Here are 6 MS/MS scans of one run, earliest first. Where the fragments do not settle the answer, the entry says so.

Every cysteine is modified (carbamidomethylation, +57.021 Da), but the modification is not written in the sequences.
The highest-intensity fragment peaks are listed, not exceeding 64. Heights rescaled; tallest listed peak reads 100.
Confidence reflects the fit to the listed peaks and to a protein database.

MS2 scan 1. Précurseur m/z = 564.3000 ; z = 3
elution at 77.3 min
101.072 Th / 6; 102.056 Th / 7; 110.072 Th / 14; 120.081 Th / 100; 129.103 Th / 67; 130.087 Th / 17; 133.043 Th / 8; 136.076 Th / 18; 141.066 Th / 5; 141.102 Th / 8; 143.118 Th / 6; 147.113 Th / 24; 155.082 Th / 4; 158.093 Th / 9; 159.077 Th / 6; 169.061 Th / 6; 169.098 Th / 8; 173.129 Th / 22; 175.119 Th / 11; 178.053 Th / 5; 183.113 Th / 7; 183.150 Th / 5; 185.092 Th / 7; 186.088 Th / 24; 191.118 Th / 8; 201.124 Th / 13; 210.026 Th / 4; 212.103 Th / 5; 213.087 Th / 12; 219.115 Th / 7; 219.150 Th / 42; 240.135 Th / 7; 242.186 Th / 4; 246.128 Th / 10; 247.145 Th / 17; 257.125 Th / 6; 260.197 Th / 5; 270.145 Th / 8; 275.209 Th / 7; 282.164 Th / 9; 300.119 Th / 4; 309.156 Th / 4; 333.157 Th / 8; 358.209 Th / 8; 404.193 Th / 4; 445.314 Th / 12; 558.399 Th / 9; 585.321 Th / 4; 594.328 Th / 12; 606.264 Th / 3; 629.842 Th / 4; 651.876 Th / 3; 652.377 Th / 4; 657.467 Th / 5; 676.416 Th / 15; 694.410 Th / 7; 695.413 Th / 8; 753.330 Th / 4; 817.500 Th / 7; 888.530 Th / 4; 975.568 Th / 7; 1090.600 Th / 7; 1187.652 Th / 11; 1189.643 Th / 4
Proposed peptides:
  VFAN[Deamidated]APDSACVIGLKK [98%]
Monoisotopic mass: 1689.8760 Da; Explained intensity: 60%; Stretches of unproven order: V1-F2, A3-N4, G13-L14
Interpreted peaks: 120.081 = immonium F; 129.103 = y1-H2O; 219.150 = a2; 147.113 = y1; 130.087 = y1-NH3; 247.145 = b2; 594.328 = y11(2+); 213.087 = internal PD; 445.314 = y4; 1187.652 = y11; 558.399 = y5; 141.102 = internal AP-CO; 169.098 = internal AP; 133.043 = immonium C(cam); 191.118 = internal FA-CO; 219.115 = internal FA; 817.500 = y7; 975.568 = y9; 1090.600 = y10; 275.209 = y2; 185.092 = internal PD-CO; 159.077 = internal SA; 657.467 = y6; 141.066 = internal SA-H2O; 300.119 = internal PDS; 888.530 = y8; 629.842 = y12(2+); 585.321 = y11-H2O(2+); 242.186 = internal LK

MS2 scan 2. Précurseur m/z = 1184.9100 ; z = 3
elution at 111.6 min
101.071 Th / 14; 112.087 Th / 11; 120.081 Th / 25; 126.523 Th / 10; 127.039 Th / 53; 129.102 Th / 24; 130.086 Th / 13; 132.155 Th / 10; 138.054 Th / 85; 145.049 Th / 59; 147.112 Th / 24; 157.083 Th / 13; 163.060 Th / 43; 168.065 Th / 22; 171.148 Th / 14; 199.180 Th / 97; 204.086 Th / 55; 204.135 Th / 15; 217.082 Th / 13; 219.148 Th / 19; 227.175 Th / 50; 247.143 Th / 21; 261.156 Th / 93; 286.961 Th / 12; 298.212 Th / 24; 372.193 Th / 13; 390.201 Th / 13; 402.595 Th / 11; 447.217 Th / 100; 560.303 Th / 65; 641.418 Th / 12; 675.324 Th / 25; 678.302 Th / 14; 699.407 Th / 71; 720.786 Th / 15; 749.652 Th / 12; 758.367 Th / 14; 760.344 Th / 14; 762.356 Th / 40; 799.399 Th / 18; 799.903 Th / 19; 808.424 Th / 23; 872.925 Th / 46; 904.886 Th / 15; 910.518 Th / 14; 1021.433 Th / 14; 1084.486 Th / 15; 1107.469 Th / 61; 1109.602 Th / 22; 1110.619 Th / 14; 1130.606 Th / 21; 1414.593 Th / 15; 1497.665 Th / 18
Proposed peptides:
  LIAASSRPNQASSEGQFVVLSSSQSEESDLGEGGK at M+1 [90%]
Monoisotopic mass: 3550.7023 Da; Explained intensity: 61%; Stretches of unproven order: A4-R7, P8-N9, Q10-A11, S12-Q16, V18-Q24, S25-E27
Interpreted peaks: 447.217 = y5; 199.180 = a2; 261.156 = y3; 699.407 = b7; 560.303 = y6; 1107.469 = y11; 227.175 = b2; 872.925 = b17(2+); 762.356 = y8; 120.081 = immonium F; 675.324 = y7; 298.212 = b3; 147.112 = y1; 129.102 = y1-H2O; 1109.602 = b11; 247.143 = internal FV; 799.903 = b16(2+) iso1; 219.148 = internal FV-CO; 799.399 = b16(2+); 204.135 = y2; 101.071 = immonium Q; 910.518 = b9; 217.082 = internal SE; 130.086 = y1-NH3; 372.193 = y4-H2O; 390.201 = y4; 112.087 = immonium R-NH3

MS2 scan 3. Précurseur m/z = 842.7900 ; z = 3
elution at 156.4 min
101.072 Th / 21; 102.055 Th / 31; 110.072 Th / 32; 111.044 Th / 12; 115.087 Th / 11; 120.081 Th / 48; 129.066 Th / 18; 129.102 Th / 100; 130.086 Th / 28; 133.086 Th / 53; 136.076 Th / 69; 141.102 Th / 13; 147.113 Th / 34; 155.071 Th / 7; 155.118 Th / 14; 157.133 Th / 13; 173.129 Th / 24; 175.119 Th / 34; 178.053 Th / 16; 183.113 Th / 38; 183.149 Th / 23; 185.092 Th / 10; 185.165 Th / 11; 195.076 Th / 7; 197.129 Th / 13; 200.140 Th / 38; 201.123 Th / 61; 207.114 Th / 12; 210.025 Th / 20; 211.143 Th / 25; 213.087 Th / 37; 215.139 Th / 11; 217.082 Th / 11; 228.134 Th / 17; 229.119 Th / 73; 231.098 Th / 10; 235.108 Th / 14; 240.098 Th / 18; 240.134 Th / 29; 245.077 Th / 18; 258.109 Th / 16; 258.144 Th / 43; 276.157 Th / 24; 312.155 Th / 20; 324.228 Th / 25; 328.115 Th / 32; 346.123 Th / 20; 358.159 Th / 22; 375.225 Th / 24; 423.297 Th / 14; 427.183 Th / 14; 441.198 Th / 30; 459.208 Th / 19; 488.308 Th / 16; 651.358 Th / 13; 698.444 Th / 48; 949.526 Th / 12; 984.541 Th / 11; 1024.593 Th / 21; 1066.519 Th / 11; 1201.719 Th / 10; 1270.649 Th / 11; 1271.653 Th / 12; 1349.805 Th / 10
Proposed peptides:
  LDETVAYEQ[Deamidated]KFGPHLVPILVEK [70%]
  LDETVAYEQKFGPHLVPILVEK at M+1 [20%]
The extra dalton could be deamidation or an isotope peak.
Interpreted peaks for the leading candidate: 129.102 = y1-H2O; 229.119 = b2; 136.076 = immonium Y; 201.123 = a2; 698.444 = y6; 120.081 = immonium F; 258.144 = y2-H2O; 147.113 = y1; 110.072 = immonium H; 328.115 = internal DET-H2O; 102.055 = immonium E; 441.198 = b4-H2O; 130.086 = y1-NH3; 324.228 = internal PIL; 276.157 = y2; 375.225 = y3; 358.159 = b3; 346.123 = internal DET; 459.208 = b4; 488.308 = y4; 423.297 = internal LVPI; 949.526 = y16(2+); 1201.719 = y11

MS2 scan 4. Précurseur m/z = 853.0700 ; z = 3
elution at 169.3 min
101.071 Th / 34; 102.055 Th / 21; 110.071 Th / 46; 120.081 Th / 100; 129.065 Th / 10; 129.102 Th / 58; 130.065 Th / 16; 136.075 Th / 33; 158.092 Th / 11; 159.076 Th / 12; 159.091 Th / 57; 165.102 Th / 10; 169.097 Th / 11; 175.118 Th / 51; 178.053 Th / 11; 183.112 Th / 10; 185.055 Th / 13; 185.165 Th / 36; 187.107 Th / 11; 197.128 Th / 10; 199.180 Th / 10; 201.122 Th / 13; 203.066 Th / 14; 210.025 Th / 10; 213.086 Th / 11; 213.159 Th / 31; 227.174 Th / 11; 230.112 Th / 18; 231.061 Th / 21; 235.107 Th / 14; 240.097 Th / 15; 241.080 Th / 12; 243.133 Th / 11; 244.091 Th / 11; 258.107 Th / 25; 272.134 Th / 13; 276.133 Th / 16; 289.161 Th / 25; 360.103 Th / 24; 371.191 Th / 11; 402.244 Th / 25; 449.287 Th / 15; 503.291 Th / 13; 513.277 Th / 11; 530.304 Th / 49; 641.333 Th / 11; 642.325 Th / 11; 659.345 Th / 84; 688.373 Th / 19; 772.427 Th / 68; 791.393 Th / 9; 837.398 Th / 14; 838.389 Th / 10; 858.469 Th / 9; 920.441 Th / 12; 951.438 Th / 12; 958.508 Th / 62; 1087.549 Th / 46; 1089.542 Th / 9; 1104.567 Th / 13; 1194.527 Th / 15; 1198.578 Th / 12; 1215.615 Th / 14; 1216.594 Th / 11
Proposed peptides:
  IVVHCNNNQDFQEWLEQLNR at M+1 [65%]
  IVVHCNNNQDFQ[Deamidated]EWLEQLNR [25%]
Interpreted peaks for the leading candidate: 120.081 = immonium F; 659.345 = y5; 772.427 = y6; 958.508 = y7; 159.091 = immonium W; 175.118 = y1; 530.304 = y4; 1087.549 = y8; 110.071 = immonium H; 185.165 = a2; 101.071 = immonium Q; 213.159 = b2; 402.244 = y3; 289.161 = y2; 258.107 = internal QE; 102.055 = immonium E; 230.112 = internal QE-CO; 276.133 = internal FQ; 449.287 = b4; 240.097 = internal QE-H2O; 1194.527 = b10; 837.398 = b7; 1215.615 = y9; 272.134 = y2-NH3; 951.438 = b8; 1198.578 = y9-NH3; 158.092 = y1-NH3; 243.133 = internal LE; 371.191 = internal LEQ; 513.277 = y4-NH3; 641.333 = y5-H2O; 244.091 = internal QD

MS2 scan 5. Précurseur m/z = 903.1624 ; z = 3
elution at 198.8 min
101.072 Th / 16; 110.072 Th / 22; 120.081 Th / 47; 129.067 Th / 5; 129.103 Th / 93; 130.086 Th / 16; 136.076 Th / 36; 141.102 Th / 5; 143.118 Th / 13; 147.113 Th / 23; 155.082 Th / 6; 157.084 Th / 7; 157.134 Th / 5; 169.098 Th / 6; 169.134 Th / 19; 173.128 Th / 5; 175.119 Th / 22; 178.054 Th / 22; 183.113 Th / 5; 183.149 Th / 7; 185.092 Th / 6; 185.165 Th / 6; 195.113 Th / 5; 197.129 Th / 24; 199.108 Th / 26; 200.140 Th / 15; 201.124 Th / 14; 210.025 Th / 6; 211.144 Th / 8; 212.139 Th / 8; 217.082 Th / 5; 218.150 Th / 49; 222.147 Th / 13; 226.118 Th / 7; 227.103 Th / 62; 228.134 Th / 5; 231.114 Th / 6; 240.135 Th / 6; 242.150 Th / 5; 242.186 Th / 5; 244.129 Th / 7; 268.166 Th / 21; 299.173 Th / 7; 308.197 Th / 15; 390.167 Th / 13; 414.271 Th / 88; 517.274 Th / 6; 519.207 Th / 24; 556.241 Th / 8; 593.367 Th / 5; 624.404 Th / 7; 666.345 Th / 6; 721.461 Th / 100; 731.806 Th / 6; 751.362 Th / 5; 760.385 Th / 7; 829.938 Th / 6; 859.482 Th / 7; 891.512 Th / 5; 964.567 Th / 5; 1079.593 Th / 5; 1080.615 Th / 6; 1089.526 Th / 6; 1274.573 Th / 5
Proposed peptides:
  [Gln->pyro-Glu]-QFAPEYEKIANILKDKDPPIPVAK [90%]
Monoisotopic mass: 2706.4633 Da; Explained intensity: 59%; Stretches of unproven order: Q1-E5, Y6-I9, A10-D17, P19-I20, P21-V22
Interpreted peaks: 721.461 = y7; 129.103 = y1-H2O; 414.271 = y4; 218.150 = y2; 120.081 = immonium F; 136.076 = immonium Y; 519.207 = internal PEYE; 147.113 = y1; 268.166 = internal PVA; 130.086 = y1-NH3; 101.072 = immonium Q; 200.140 = y2-H2O; 308.197 = internal PPI; 201.124 = y2-NH3; 390.167 = internal PEY; 556.241 = b5; 624.404 = y6; 760.385 = internal PEYEKI; 299.173 = internal IAN; 231.114 = a2; 1089.526 = b9

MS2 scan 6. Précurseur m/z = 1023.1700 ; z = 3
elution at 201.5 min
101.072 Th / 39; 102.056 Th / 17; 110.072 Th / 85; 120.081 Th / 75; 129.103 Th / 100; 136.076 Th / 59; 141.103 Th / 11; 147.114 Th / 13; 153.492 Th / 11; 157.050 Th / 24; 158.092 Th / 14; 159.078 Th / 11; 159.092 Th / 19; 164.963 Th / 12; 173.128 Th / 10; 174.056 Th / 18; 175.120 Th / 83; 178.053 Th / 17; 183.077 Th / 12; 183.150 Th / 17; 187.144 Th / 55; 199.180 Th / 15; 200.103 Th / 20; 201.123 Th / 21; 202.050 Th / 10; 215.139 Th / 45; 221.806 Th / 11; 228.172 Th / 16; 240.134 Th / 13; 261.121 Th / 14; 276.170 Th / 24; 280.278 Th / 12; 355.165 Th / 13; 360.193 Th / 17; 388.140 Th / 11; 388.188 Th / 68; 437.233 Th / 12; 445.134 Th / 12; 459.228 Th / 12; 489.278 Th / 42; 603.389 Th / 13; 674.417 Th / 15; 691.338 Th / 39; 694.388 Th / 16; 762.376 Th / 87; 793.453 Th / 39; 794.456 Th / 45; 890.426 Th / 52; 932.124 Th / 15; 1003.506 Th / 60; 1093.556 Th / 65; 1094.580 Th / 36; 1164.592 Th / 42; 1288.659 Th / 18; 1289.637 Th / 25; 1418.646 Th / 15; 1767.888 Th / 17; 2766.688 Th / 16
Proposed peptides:
  TLFKLASETEDNDNSLGDILQASDNLSR at M+1 [85%]
  other [15%]
Monoisotopic mass: 3065.4789 Da; Explained intensity: 39%; Stretches of unproven order: T1-L2, F3-L5, S7-L16, G17-I19, S23-D24, N25-S27
Interpreted peaks: 762.376 = y7; 175.120 = y1; 120.081 = immonium F; 1003.506 = y9; 187.144 = a2; 890.426 = y8; 215.139 = b2; 489.278 = y4; 101.072 = immonium Q; 691.338 = y6; 1288.659 = y12; 102.056 = immonium E; 674.417 = b6; 158.092 = y1-NH3; 603.389 = b5; 437.233 = b8-NH3(2+)

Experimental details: The material is from Homo sapiens. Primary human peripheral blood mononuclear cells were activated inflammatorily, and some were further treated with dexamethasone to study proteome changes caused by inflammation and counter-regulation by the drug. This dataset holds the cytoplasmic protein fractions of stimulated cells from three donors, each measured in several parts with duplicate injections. Sample details: material: peripheral blood mononuclear cells; treatment: inflammatory stimulation; extract: cytoplasmic protein fraction; method: Q Exactive, shotgun LC-MS/MS. Digest: trypsin. Fragmentation | HCD.